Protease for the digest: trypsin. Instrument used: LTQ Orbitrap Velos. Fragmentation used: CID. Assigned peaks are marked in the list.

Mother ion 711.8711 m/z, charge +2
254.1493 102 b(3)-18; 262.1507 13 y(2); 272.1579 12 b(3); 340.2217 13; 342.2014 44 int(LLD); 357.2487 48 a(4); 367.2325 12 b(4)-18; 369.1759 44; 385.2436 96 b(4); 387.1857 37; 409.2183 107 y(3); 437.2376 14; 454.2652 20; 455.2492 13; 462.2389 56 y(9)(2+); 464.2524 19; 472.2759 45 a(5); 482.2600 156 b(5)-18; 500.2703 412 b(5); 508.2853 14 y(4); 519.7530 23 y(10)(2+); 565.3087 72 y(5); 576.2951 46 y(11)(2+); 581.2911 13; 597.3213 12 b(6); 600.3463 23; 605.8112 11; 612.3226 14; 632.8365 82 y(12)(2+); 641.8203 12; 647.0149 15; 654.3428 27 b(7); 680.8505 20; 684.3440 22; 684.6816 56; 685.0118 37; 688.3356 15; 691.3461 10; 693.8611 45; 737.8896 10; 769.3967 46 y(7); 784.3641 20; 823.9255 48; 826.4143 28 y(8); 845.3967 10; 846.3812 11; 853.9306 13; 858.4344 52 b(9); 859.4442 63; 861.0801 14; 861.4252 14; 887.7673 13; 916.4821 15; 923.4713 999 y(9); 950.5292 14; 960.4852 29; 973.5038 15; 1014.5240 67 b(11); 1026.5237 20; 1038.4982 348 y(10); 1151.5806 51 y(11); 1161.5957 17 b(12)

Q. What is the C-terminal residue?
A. R, that is, arginine.

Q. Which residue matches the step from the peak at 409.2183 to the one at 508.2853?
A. Difference 99.0670, in line with valine (V) (residue mass 99.0684).

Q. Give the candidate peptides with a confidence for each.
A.
1) GTLLDPGGFGVFSR, 99%

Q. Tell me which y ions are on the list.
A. y2, y3, y4, y5, y7, y8, y9, y10, y11 and y12.

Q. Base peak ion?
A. The ion at m/z 923.4713 is y(9), corresponding to the last 9 residues (PGGFGVFSR), charge 1+.